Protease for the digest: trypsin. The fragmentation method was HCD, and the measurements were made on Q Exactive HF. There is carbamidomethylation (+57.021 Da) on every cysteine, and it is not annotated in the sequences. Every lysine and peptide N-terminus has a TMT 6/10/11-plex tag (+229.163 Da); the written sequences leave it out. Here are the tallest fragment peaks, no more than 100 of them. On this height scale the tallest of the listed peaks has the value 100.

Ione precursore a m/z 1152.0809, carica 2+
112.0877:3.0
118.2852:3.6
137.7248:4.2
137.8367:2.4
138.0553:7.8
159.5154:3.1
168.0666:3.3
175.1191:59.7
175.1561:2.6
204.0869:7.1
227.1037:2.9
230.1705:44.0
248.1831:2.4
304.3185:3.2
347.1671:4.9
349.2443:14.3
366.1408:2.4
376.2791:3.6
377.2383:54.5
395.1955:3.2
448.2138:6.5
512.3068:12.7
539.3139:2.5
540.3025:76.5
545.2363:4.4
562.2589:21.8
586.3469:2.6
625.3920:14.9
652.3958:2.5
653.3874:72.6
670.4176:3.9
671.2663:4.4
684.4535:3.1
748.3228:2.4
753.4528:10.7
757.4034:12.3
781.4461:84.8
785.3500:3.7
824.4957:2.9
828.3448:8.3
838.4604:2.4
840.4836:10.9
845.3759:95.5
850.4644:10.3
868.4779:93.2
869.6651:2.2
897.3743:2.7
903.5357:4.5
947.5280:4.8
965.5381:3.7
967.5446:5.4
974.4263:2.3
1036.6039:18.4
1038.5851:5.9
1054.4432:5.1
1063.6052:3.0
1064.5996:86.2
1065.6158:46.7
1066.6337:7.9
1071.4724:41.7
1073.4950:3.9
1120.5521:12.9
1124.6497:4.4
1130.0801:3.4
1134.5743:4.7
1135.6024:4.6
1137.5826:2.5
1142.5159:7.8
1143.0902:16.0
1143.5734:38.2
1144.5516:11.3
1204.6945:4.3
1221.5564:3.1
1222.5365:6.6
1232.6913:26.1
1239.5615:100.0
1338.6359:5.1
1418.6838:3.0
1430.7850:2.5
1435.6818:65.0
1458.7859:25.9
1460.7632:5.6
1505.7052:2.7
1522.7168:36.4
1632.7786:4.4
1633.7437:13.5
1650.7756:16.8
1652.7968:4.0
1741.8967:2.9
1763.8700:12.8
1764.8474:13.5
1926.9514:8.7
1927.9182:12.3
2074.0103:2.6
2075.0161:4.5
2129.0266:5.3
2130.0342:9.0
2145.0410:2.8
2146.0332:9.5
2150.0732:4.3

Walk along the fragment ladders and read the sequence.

The precursor appears at m/z 1152.0809 with charge 2+; its neutral mass is 2302.147 Da.

y series, C-terminal residue first, counted from water plus a proton (19.018):
y1 175.1191: +156.1013 = R
y3 347.1671: +172.0480 = tentatively D + G, order unknown
y4 448.2138: +101.0467 = T
y5 562.2589: +114.0451 = N
y? 748.3228: +186.0639 = tentatively W, or A + D, or E + G, order unknown
y? 845.3759: +97.0531 = P
y? 974.4263: +129.0504 = E
y? 1071.4724: +97.0461 = P
y? 1142.5159: +71.0435 = A
y? 1239.5615: +97.0456 = P
y? 1338.6359: +99.0744 = V
y? 1435.6818: +97.0459 = P
y? 1522.7168: +87.0350 = S
y? 1650.7756: +128.0588 = Q
y? 1763.8700: +113.0944 = L/I
From: last y ion; to: whole peptide (MH+); difference: 539.28 = tentatively F + Y, after taking off the terminal +229.16, order unknown

Beginning at a proton (1.007), read the b ions from the N-terminus:
b1 377.2383: +376.2310 = F with the terminal +229.16
b2 540.3025: +163.0642 = Y
b3 653.3874: +113.0849 = L/I
b4 781.4461: +128.0587 = Q
b5 868.4779: +87.0318 = S
b6 965.5381: +97.0602 = P
b7 1064.5996: +99.0615 = V
b9 1232.6913: +168.0917 = tentatively A + P, order unknown
b11 1458.7859: +226.0946 = tentatively E + P, order unknown
b? 1741.8967: +283.1108 = a gap (residues unknown)
b? 2129.0266: +387.1299 = a gap (residues unknown)
From: last b ion; to: whole peptide (MH+ - H2O); difference: 156.12 = R

These steps get as far as FYLQSPVPAPEP<gap 186.0639>NT<gap 172.0480>R, leaving the gaps open. Read L as L or I.

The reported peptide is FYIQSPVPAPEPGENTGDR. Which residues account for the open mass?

- GE: calculated 186.064, observed 186.0639
- GD: calculated 172.048, observed 172.0480
The peptide's calculated mass is 2302.143 Da.

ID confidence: high, 99%
Ions assigned: 175.1191 [y1], 347.1671 [y3], 448.2138 [y4], 562.2589 [y5], 748.3228 [y7], 845.3759 [y8], 974.4263 [y9], 1071.4724 [y10], 1142.5159 [y11], 1239.5615 [y12], 1338.6359 [y13], 1435.6818 [y14], 1522.7168 [y15], 1650.7756 [y16], 1763.8700 [y17], 377.2383 [b1], 540.3025 [b2], 653.3874 [b3], 781.4461 [b4], 868.4779 [b5], 965.5381 [b6], 1064.5996 [b7], 1232.6913 [b9], 1458.7859 [b11], 1741.8967 [b14], 2129.0266 [b18], 545.2363 [y5-NH3], 828.3448 [y8-NH3], 1054.4432 [y10-NH3], 1221.5564 [y12-H2O], 1222.5365 [y12-NH3], 1632.7786 [y16-H2O], 1633.7437 [y16-NH3], 850.4644 [b5-H2O], 947.5280 [b6-H2O], 349.2443 [a1], 512.3068 [a2], 625.3920 [a3], 753.4528 [a4], 840.4836 [a5], 1036.6039 [a7], 1204.6945 [a9], 1430.7850 [a11], 1143.5734 [prec-NH3^2+], 227.1037 [int PE], 395.1955 [int PAPE], 112.0877 [R-NH3 immonium], 230.1705 [whole tag], 2130.0342 [b18 isotope]